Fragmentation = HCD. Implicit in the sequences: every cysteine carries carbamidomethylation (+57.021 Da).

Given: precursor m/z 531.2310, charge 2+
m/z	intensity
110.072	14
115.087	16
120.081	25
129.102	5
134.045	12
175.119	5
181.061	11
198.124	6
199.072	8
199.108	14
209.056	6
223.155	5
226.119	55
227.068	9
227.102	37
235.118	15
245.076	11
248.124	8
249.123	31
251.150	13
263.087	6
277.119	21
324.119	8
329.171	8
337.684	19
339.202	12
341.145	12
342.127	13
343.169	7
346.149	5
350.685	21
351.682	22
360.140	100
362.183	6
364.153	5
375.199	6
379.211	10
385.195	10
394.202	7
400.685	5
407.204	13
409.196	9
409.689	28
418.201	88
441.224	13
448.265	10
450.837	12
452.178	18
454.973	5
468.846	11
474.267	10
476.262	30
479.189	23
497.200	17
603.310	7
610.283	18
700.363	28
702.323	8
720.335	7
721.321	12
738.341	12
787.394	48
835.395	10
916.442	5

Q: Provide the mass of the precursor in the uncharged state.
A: A neutral mass of 1060.447 Da follows from (m/z − 1.00728) × 2.

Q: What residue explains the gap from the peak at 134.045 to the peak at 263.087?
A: The separation is 129.042, consistent with glutamate (E) at residue mass 129.043.

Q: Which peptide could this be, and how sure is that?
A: (pyro)-QDPQLHPED [99%]

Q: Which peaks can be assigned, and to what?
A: imm. H (110.07), y1 (134.05), PQ-28 internal (198.12), a2 (199.07), PE-28 internal (199.11), b2-18 (209.06), LH-28 internal (223.16), PQ internal (226.12), b2 (227.07), PE internal (227.10), HP internal (235.12), y2-18 (245.08), LH internal (251.15), y2 (263.09), b3 (324.12), PQL internal (339.20), DPQ internal (341.15), y3-18 (342.13), y3 (360.14), QLH internal (379.21), y7-18^2 (409.20), y7-17^2 (409.69), y7^2 (418.20), b4 (452.18), PQLH internal (476.26), y4-18 (479.19), y4 (497.20), y5 (610.28), b6 (702.32), y6-18 (720.34), y6-17 (721.32), y6 (738.34), y7 (835.40)

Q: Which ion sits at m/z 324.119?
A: m/z 324.119 is identified as b3, representing the first 3 residues (QDP), charge 1+.